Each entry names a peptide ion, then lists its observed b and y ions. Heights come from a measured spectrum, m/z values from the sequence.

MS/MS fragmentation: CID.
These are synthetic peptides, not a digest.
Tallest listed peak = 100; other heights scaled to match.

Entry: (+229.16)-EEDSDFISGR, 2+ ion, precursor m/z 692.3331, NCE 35
{579.32, 100} y5, {805.34, 99} b5, {603.28, 66} b3, {781.38, 55} y7, {952.41, 26} b6
{1065.49, 18} b7, {1209.55, 15} b9, {488.26, 9} b2, {896.41, 9} y8, {1025.45, 8} y9
{359.21, 7} b1, {432.26, 5} y4, {1152.53, 4} b8, {319.17, 2} y3, {232.14, 1} y2

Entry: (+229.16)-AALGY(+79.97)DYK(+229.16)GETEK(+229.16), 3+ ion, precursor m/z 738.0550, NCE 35
{656.88, 100} y7++, {710.87, 49} b8++, {900.41, 36} b6, {792.43, 16} y5, {864.42, 14} y10++
{376.28, 11} y1, {920.96, 11} y11++, {956.48, 11} y12++, {575.35, 10} y6++, {606.37, 10} y3
{372.24, 9} b2, {918.94, 8} b12++, {301.21, 7} b1, {485.33, 7} b3, {803.90, 6} b10++
{505.32, 3} y2, {542.35, 3} b4, {714.39, 2} y8++, {835.91, 2} y9++, {1063.47, 2} b7
{785.38, 1} b5

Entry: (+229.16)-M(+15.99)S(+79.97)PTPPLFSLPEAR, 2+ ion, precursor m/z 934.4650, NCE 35
{1324.73, 100} y12, {1126.63, 69} y10, {472.25, 13} y4, {544.20, 12} b2, {672.37, 9} y6
{746.37, 9} y13++, {819.44, 8} y7, {585.34, 5} y5, {742.30, 5} b4, {1196.56, 5} b8
{1491.72, 5} y13, {377.21, 4} b1, {1049.49, 4} b7, {1396.68, 4} b10, {1493.73, 4} b11
{1693.81, 4} b13, {1622.77, 3} b12, {1029.57, 2} y9, {1227.67, 2} y11, {563.82, 1} y10++
{641.26, 1} b3, {839.36, 1} b5

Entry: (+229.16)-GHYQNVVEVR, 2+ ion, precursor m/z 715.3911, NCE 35
{1156.59, 100} b8, {274.19, 59} y2, {464.75, 51} b6++, {1255.66, 37} b9, {578.80, 30} b8++
{1006.53, 30} y8, {928.48, 29} b6, {1027.55, 29} b7, {415.21, 26} b5++, {587.31, 25} b3
{424.25, 21} b2, {843.47, 20} y7, {514.28, 17} b7++, {1143.59, 14} y9, {829.42, 13} b5
{601.37, 12} y5, {287.19, 9} b1, {502.30, 9} y4, {628.34, 9} b9++, {403.23, 7} y3
{572.30, 6} y9++, {358.21, 5} y6++, {503.77, 5} y8++, {301.19, 3} y5++

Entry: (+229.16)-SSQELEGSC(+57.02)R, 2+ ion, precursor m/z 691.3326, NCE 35
{903.46, 100} b6, {479.20, 82} y4, {661.34, 63} b4, {721.33, 37} y6, {774.42, 31} b5
{532.29, 22} b3, {850.37, 22} y7, {1065.46, 21} y9, {1047.52, 19} b8, {1207.55, 19} b9
{960.48, 15} b7, {317.20, 8} b1, {608.25, 8} y5, {978.43, 8} y8, {404.23, 7} b2
{335.15, 3} y2, {422.18, 3} y3, {533.24, 2} y9++

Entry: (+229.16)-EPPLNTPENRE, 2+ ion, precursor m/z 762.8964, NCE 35
{1166.58, 100} y10, {583.79, 79} y10++, {359.21, 44} b1, {418.20, 17} y3, {1107.59, 15} b8
{644.30, 12} y5, {881.49, 12} b6, {1069.53, 9} y9, {689.37, 8} b10++, {780.45, 8} b5
{859.39, 8} y7, {745.35, 7} y6, {666.40, 5} b4, {535.27, 4} y9++, {456.27, 3} b2
{972.47, 3} y8, {1221.63, 1} b9

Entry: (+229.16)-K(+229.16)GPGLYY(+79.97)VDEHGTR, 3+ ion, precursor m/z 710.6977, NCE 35
{766.40, 100} b9++, {599.29, 45} y5, {470.25, 22} y4, {659.35, 20} b7++, {537.84, 19} b6++
{456.31, 16} b5++, {830.92, 12} b10++, {399.77, 11} b4++, {587.43, 7} b1, {978.49, 7} b13++
{644.45, 6} b2, {322.73, 5} b2++, {333.19, 4} y3, {610.24, 4} y9++, {695.30, 4} y11++
{813.38, 4} y7, {899.45, 4} b11++, {911.61, 4} b5, {666.78, 3} y10++, {772.33, 3} y13++
{1056.41, 3} y8, {1219.48, 3} y9, {294.22, 2} b1++, {407.20, 2} y7++, {528.71, 2} y8++
{798.52, 2} b4, {927.96, 2} b12++, {357.66, 1} y6++, {371.25, 1} b3++, {714.32, 1} y6
{743.82, 1} y12++, {1074.67, 1} b6, {1486.64, 1} y12

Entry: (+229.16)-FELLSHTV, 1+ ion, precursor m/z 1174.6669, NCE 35
{732.45, 100} b4, {819.48, 96} b5, {1057.59, 92} b7, {956.54, 74} b6, {619.37, 60} b3
{506.28, 37} b2, {798.44, 7} y7, {669.39, 6} y6, {377.24, 4} b1, {556.31, 1} y5

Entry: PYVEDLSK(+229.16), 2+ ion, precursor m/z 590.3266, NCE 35
{463.31, 100} y2, {820.46, 68} y5, {691.42, 50} y4, {919.53, 49} y6, {376.28, 41} y1
{261.12, 37} b2, {489.23, 36} b4, {604.26, 30} b5, {717.35, 28} b6, {360.19, 24} b3
{541.80, 21} y7++, {460.27, 15} y6++, {804.38, 11} b7, {1082.59, 3} y7, {346.21, 2} y4++
{410.73, 2} y5++

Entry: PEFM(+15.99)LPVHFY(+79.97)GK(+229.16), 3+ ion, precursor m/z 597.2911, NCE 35
{782.39, 100} y10++, {578.79, 71} y7++, {635.33, 24} y8++, {480.73, 20} y5++, {708.85, 18} y9++
{412.20, 17} y4++, {676.33, 17} y3, {484.24, 16} b8++, {376.28, 15} y1, {227.10, 12} b2
{557.77, 12} b9++, {433.30, 11} y2, {634.29, 11} b5, {823.40, 11} y4, {846.91, 11} y11++
{521.21, 7} b4, {530.26, 6} y6++, {679.29, 5} b10++, {967.47, 5} b8, {374.17, 4} b3
{830.41, 4} b7, {217.15, 2} y2++, {707.80, 2} b11++, {960.45, 2} y5, {731.34, 1} b6

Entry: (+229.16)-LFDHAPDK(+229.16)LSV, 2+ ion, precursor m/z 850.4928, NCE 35
{605.35, 100} b3, {1095.64, 76} y8, {675.46, 46} y4, {887.54, 44} y6, {1025.53, 33} b7
{813.45, 32} b5, {742.41, 27} b4, {748.44, 25} b9++, {605.84, 21} y9++, {958.58, 20} y7
{791.95, 19} b10++, {679.37, 16} y10++, {691.90, 10} b8++, {343.25, 9} b1, {1357.73, 8} y10
{490.32, 7} b2, {1210.66, 6} y9, {790.49, 2} y5, {548.32, 1} y8++, {910.50, 1} b6